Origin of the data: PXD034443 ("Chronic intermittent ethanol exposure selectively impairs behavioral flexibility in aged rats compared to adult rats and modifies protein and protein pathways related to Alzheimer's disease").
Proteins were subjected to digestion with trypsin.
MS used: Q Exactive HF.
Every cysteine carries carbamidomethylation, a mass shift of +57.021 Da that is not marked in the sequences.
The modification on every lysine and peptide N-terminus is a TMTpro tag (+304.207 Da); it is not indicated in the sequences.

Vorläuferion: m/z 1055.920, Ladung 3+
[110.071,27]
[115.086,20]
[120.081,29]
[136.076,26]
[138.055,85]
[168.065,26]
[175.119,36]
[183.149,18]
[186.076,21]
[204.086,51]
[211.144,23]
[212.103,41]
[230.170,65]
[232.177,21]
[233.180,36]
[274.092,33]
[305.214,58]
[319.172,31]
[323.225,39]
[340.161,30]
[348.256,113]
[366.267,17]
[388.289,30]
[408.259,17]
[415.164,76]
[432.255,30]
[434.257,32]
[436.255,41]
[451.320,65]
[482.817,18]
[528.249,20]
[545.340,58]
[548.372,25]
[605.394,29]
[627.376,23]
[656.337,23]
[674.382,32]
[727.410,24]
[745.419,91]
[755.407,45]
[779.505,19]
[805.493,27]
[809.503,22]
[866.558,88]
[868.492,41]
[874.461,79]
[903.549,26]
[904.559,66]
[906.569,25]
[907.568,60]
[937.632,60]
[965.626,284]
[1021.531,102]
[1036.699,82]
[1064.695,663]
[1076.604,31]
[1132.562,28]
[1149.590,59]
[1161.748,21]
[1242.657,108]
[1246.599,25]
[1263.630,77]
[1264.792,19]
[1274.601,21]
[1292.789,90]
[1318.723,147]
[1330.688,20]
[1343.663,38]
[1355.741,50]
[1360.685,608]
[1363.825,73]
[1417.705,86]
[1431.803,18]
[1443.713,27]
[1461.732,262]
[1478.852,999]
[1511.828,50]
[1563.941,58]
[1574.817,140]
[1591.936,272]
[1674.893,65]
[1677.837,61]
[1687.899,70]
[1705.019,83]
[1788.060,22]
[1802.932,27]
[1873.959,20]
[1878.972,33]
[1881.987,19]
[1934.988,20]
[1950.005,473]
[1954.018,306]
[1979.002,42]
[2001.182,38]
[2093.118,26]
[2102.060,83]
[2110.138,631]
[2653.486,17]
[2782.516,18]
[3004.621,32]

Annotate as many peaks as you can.
120.081 imm F; 175.119 y1; 212.103 internal PN; 305.214 cleaved tag; 319.172 y3; 340.161 internal PNQ; 415.164 internal PMAD; 432.255 y4; 434.257 b1; 528.249 internal PMADI; 545.340 y5; 674.382 y6; 727.410 y7-18; 745.419 y7; 866.558 b2; 874.461 y8; 937.632 a3; 965.626 b3; 1021.531 y9; 1036.699 a4; 1064.695 b4; 1132.562 y10-17; 1149.590 y10; 1161.748 b5; 1246.599 y11-17; 1263.630 y11; 1264.792 a6; 1292.789 b6; 1343.663 y12-17; 1360.685 y12; 1363.825 b7; 1443.713 y13-18; 1461.732 y13; 1478.852 b8; 1563.941 a9; 1574.817 y14; 1591.936 b9; 1687.899 y15; 1705.019 b10; 1788.060 b11-18; 1802.932 y16; 1873.959 y17; 2102.060 y19

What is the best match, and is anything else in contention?
1. EKVVPMADIITPNQFEAELLSGR, 99%

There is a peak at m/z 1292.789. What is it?
What appears at m/z 1292.789 is b6, namely the first 6 residues (EKVVPM), charge 1+.

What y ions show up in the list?
y1, y3, y4, y5, y6, y7, y8, y9, y10, y11, y12, y13, y14, y15, y16, y17 and y19.